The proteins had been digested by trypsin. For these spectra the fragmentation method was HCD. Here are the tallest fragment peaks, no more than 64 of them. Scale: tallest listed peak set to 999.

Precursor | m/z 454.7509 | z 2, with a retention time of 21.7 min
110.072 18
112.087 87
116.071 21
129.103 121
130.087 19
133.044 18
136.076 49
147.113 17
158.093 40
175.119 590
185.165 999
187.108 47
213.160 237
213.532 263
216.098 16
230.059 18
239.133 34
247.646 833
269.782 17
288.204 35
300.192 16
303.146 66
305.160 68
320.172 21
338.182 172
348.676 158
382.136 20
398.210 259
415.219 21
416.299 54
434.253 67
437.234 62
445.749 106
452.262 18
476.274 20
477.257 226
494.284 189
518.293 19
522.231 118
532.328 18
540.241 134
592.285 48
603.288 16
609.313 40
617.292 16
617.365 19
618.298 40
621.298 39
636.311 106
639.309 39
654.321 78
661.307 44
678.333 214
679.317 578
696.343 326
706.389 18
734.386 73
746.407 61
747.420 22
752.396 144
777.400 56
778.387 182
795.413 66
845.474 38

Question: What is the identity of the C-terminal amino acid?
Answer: Arginine, R.

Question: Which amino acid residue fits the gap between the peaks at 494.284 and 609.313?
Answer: With a residue mass of 115.027, aspartate (D) matches the gap of 115.029.

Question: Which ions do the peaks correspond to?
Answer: 112.087 immonium R-NH3, 136.076 immonium Y, 158.093 y1-NH3, 175.119 y1, 185.165 a2, 187.108 internal-VS, 213.160 b2, 300.192 b3, 305.160 y4(2+), 320.172 internal-YR, 348.676 y5(2+), 398.210 y6(2+), 415.219 b4, 445.749 p-H2O(2+), 476.274 y3-H2O, 477.257 y3-NH3, 494.284 y3, 522.231 internal-SDYR, 592.285 y4-NH3, 609.313 y4, 678.333 y5-H2O, 679.317 y5-NH3, 696.343 y5, 706.389 a6, 734.386 b6, 777.400 y6-H2O, 778.387 y6-NH3, 795.413 y6

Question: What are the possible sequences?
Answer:
#1 LVSDYRR - confident
Probably mixed in: VGGTSDVEVNEKK/3 at m/z 454.57, with 147.113 y1, 518.293 y4, 617.365 y5, 746.407 y6, 845.474 y7